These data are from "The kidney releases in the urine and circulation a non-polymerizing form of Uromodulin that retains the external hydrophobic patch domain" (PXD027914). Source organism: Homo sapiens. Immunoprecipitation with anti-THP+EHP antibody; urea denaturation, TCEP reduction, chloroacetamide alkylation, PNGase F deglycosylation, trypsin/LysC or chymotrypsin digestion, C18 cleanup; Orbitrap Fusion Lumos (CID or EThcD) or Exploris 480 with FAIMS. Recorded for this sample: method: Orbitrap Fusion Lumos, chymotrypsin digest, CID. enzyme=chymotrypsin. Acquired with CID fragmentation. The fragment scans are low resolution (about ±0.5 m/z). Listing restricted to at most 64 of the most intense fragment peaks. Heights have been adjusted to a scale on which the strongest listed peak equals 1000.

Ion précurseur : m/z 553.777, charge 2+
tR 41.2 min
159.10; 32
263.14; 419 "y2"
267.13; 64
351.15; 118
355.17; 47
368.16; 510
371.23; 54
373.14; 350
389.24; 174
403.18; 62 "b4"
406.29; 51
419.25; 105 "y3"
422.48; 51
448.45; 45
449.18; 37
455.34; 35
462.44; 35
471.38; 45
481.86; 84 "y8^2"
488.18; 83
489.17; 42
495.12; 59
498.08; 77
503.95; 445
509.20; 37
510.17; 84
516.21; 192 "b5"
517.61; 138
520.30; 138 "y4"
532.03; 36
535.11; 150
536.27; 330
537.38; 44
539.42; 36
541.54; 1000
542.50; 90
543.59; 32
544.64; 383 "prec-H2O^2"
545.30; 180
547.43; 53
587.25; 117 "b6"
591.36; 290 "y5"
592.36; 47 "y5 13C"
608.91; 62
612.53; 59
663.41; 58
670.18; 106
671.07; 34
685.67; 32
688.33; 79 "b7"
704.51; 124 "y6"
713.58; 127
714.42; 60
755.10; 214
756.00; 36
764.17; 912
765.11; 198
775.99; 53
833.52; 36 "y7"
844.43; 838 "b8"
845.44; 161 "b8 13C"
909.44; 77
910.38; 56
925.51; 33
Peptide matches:
1. SGEEIATRPF, 99%
Modified residues: none
Calculated monoisotopic mass: 1105.5404 Da
Share of listed intensity explained: 32%
Cleavages seen: 7 of 9
Protein: Alcohol dehydrogenase class-3 (ADH5, P11766)
Protein positions: 297-306
Species: Homo sapiens